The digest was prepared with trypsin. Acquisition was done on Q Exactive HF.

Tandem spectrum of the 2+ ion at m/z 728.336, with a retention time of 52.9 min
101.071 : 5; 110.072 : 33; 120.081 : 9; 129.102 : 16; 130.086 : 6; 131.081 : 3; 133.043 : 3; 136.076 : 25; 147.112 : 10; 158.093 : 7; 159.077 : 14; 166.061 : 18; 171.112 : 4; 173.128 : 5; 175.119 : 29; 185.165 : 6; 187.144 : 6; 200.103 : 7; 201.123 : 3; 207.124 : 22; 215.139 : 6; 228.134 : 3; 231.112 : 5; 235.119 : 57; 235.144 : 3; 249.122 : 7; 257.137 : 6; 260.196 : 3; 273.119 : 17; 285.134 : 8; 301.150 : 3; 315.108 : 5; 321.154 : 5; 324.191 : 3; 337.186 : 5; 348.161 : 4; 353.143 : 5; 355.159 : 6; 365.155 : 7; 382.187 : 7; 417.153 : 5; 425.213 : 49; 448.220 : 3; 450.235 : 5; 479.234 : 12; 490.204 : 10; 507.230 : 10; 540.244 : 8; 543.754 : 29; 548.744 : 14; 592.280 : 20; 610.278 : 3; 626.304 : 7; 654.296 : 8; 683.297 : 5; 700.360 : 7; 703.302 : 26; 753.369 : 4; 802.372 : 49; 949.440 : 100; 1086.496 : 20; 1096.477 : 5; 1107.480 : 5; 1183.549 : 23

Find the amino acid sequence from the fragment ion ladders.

Charge 2+ and m/z 728.336 put the neutral mass of the precursor at 1454.657 Da.

Starting from water plus a proton (19.018), the y series reads from the C-terminus:
y1 175.119: +156.101 = R
y3 425.213: +250.094 = a mass that would fit S + Y
y4 540.244: +115.031 = D
y5 703.302: +163.058 = Y
y6 802.372: +99.070 = V
y7 949.440: +147.068 = F
y8 1086.496: +137.056 = H
y9 1183.549: +97.053 = P
Delta (MH+ - last y): 272.12 = a gap that this step does not resolve

b ladder, starting at 1.007 for a proton, read from the N-terminus:
b2 159.077: +158.070 = a mass that would fit A + S, or G + T
b3 273.119: +114.042 = N
b5 507.230: +234.111 = a mass that would fit A + Y, or F + S, or H + P
b6 654.296: +147.066 = F
b7 753.369: +99.073 = V

Sequence with mass gaps: <158.070>NPHFVYD<250.094>R.

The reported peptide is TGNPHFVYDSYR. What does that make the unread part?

TG weighs 158.069, for the gap of 158.070.
SY weighs 250.095, for the gap of 250.094.
Its calculated mass is 1454.658 Da, and the precursor gives 1454.657.

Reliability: 99%
Fragment matches: y1 at 175.119, y3 at 425.213, y4 at 540.244, y5 at 703.302, y6 at 802.372, y7 at 949.440, y8 at 1086.496, y8(2+) at 543.754, y9 at 1183.549, y9(2+) at 592.280, b2 at 159.077, b3 at 273.119, b5 at 507.230, b6 at 654.296, b7 at 753.369, y1-NH3 at 158.093, y2-NH3 at 321.154, b4-NH3 at 353.143, b5-NH3 at 490.204, a2 at 131.081, a5 at 479.234, a6 at 626.304, int PH-CO at 207.124, int PH at 235.119, int HF-CO at 257.137, int HF at 285.134, int PHF at 382.187, imm(H) at 110.072, imm(F) at 120.081, imm(Y) at 136.076